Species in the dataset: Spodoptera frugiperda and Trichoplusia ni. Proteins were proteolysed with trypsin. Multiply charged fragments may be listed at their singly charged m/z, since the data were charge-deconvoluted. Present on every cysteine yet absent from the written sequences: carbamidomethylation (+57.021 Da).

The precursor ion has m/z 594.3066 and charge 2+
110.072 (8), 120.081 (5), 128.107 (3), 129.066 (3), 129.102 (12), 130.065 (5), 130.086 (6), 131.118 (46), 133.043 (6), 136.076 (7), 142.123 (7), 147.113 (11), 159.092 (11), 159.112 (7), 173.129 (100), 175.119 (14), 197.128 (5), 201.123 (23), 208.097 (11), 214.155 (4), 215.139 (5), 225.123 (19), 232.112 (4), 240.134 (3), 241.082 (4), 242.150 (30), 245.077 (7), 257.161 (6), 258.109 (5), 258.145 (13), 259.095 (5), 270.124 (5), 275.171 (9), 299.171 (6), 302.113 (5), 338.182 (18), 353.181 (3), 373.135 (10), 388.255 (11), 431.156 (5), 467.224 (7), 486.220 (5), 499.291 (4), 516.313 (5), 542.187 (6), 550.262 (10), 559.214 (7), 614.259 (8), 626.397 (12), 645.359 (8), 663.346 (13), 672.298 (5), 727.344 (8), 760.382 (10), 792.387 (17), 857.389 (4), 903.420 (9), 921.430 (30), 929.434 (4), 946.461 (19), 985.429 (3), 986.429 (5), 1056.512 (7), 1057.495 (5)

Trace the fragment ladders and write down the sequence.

Neutral mass 1186.599 Da (precursor m/z 594.3066, 2+).

y series, read from the C-terminus, starting from water plus a proton (19.018):
y1 147.113: +128.095 = K
y2 275.171: +128.058 = Q
y3 388.255: +113.084 = L/I
y4 516.313: +128.058 = Q
y5 645.359: +129.046 = E
y6 760.382: +115.023 = D
y7 946.461: +186.079 = W
Step from the final y ion to the whole peptide (MH+): 241.14 = a gap that could be L/I + Q

Take a proton (1.007) as the start and read the b series from the N-terminus:
b2 242.150: +241.143 = a gap that could be L/I + Q
b ion 672.298: +430.148 = a gap that this step does not resolve

Putting the steps together: <gap 241.143>WDEQLQK. This is not a full sequence. L is written for L/I.

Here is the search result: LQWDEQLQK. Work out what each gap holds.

241.143 Da is LQ, whose residues add up to 241.143.
Its calculated mass is 1186.598 Da, and the precursor gives 1186.599.

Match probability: 0.99
Labelled peaks: {"y1": 147.113, "y2": 275.171, "y3": 388.255, "y4": 516.313, "y5": 645.359, "y6": 760.382, "y7": 946.461, "b2": 242.150, "b5": 672.298, "y1-H2O": 129.102, "y1-NH3": 130.086, "y2-H2O": 257.161, "y2-NH3": 258.145, "y4-NH3": 499.291, "y7-NH3": 929.434, "y8-H2O": 1056.512, "y8-NH3": 1057.495, "b2-NH3": 225.123, "a2": 214.155, "internal DEQ": 373.135, "internal WDE": 431.156, "internal DEQL": 486.220, "internal QWDE": 559.214, "immonium W": 159.092}